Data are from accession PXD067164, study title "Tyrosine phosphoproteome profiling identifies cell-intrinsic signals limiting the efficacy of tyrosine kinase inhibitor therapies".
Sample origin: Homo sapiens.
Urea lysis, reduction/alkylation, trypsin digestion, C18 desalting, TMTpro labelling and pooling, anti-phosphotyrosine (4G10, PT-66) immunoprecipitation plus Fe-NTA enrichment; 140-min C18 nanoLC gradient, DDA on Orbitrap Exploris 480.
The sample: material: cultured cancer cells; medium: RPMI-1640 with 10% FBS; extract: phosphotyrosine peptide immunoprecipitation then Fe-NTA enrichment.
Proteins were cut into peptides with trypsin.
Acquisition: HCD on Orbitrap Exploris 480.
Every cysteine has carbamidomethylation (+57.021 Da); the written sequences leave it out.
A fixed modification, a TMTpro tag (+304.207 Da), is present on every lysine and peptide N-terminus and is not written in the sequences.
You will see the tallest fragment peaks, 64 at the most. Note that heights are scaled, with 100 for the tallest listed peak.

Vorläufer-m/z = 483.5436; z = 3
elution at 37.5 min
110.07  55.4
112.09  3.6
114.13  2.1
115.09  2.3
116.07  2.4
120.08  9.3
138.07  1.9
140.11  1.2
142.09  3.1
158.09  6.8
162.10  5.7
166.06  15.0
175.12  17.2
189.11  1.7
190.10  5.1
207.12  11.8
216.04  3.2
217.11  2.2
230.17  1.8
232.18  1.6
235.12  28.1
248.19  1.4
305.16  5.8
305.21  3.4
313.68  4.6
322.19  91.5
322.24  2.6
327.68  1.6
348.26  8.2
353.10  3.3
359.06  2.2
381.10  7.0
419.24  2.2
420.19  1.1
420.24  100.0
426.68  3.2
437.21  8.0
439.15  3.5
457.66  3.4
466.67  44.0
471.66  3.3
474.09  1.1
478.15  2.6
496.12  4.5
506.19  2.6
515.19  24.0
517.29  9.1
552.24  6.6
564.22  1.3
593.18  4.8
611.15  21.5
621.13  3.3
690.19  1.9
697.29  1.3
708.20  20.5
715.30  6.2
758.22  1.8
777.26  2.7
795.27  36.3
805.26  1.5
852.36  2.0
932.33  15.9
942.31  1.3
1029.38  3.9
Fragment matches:
| m/z | ion |
|---|---|
| 110.07 | imm H |
| 112.09 | imm R-17 |
| 120.08 | imm F |
| 158.09 | y1-17 |
| 175.12 | y1 |
| 207.12 | internal PH-28 |
| 216.04 | imm Y(ph) |
| 235.12 | internal PH |
| 305.16 | y2-17 |
| 305.21 | intact tag |
| 322.19 | y2 |
| 327.68 | b3^2 |
| 353.10 | internal HY(+79.97)-28 |
| 359.06 | internal Y(+79.97)D |
| 381.10 | internal HY(+79.97) |
| 420.19 | y3-17 |
| 420.24 | b1 |
| 437.21 | y3 |
| 457.66 | y6-18^2 |
| 466.67 | y6^2 |
| 474.09 | internal Y(+79.97)DD |
| 478.15 | internal PHY(+79.97) |
| 496.12 | internal HY(+79.97)D |
| 506.19 | y7-18^2 |
| 515.19 | y7^2 |
| 517.29 | b2 |
| 552.24 | y4 |
| 564.22 | b6^2 |
| 593.18 | internal PHY(+79.97)D |
| 611.15 | internal HY(+79.97)DD |
| 708.20 | internal PHY(+79.97)DD |
| 777.26 | y5-18 |
| 795.27 | y5 |
| 932.33 | y6 |
| 1029.38 | y7 |
Possible sequences:
- DPHY(+79.97)DDFR [0.99]
Modifications: phosphorylation on Y4 | Molecular formula: C55[13C]7H87N14[15N]2O22P | Monoisotopic mass: 1447.6094 Da | Bonds covered: 7 of 7 | Source protein: Lipolysis-stimulated lipoprotein receptor (LSR, Q86X29) | Residues: 548-555 | Protein's organism: Homo sapiens